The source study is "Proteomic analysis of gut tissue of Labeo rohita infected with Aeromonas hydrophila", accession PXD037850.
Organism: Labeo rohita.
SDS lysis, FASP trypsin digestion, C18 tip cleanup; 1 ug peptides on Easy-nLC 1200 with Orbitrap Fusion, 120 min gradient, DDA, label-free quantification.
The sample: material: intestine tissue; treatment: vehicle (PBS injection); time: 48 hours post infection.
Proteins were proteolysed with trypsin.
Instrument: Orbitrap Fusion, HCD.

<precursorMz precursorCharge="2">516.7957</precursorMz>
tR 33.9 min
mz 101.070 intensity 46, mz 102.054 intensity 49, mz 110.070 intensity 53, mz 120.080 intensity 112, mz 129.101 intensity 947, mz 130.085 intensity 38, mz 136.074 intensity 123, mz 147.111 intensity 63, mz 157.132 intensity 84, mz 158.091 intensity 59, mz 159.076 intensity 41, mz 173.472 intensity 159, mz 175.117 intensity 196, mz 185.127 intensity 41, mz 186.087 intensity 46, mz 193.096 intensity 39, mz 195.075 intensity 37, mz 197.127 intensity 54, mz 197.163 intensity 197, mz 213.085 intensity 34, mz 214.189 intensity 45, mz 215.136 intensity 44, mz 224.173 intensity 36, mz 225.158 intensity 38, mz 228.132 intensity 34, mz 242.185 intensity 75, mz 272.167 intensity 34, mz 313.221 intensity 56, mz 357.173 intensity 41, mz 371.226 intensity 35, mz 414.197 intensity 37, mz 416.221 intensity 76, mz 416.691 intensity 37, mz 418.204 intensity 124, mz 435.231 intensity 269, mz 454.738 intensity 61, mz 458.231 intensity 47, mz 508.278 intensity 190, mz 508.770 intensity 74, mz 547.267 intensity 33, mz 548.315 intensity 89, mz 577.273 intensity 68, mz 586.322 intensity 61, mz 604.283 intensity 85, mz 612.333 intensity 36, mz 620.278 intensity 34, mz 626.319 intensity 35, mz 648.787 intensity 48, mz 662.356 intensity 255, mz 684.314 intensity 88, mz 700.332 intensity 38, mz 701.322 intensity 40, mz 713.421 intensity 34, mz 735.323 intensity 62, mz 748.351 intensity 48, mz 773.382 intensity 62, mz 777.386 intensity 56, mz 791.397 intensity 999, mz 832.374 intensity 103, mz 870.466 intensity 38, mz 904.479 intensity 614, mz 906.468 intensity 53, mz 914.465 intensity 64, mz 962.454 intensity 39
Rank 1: KIENLPYR
Probability correct: 0.99
Next best: none found
Molecular formula: C47H77N13O13
Calculated monoisotopic mass: 1031.5764 Da
Mass error: +0.5 ppm
Explained intensity: 49%
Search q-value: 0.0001
Protein match: Collagen alpha-6(VI) chain (H4Q32_017381, A0ABQ8LZM1)
Residues: 44-51
Residues whose order the peaks leave open: P6-Y7
Annotation:
mz 101.070 intensity 46 "none", mz 102.054 intensity 49 "imm(E)", mz 110.070 intensity 53 "none", mz 120.080 intensity 112 "none", mz 129.101 intensity 947 "none", mz 130.085 intensity 38 "none", mz 136.074 intensity 123 "imm(Y)", mz 147.111 intensity 63 "none", mz 157.132 intensity 84 "none", mz 158.091 intensity 59 "y1-NH3+", mz 159.076 intensity 41 "none", mz 173.472 intensity 159 "none", mz 175.117 intensity 196 "y1+", mz 185.127 intensity 41 "none", mz 186.087 intensity 46 "none", mz 193.096 intensity 39 "none", mz 195.075 intensity 37 "none", mz 197.127 intensity 54 "none", mz 197.163 intensity 197 "none", mz 213.085 intensity 34 "none", mz 214.189 intensity 45 "a2+", mz 215.136 intensity 44 "none", mz 224.173 intensity 36 "b2-H2O+", mz 225.158 intensity 38 "b2-NH3+", mz 228.132 intensity 34 "internal-NL", mz 242.185 intensity 75 "b2+", mz 272.167 intensity 34 "none", mz 313.221 intensity 56 "none", mz 357.173 intensity 41 "internal-IEN", mz 371.226 intensity 35 "b3+", mz 414.197 intensity 37 "none", mz 416.221 intensity 76 "none", mz 416.691 intensity 37 "none", mz 418.204 intensity 124 "y3-NH3+", mz 435.231 intensity 269 "y3+", mz 454.738 intensity 61 "none", mz 458.231 intensity 47 "none", mz 508.278 intensity 190 "prec-NH3++", mz 508.770 intensity 74 "none", mz 547.267 intensity 33 "none", mz 548.315 intensity 89 "y4+", mz 577.273 intensity 68 "none", mz 586.322 intensity 61 "none", mz 604.283 intensity 85 "none", mz 612.333 intensity 36 "none", mz 620.278 intensity 34 "none", mz 626.319 intensity 35 "none", mz 648.787 intensity 48 "none", mz 662.356 intensity 255 "y5+", mz 684.314 intensity 88 "none", mz 700.332 intensity 38 "none", mz 701.322 intensity 40 "none", mz 713.421 intensity 34 "none", mz 735.323 intensity 62 "none", mz 748.351 intensity 48 "none", mz 773.382 intensity 62 "y6-H2O+", mz 777.386 intensity 56 "none", mz 791.397 intensity 999 "y6+", mz 832.374 intensity 103 "none", mz 870.466 intensity 38 "none", mz 904.479 intensity 614 "y7+", mz 906.468 intensity 53 "none", mz 914.465 intensity 64 "none", mz 962.454 intensity 39 "none"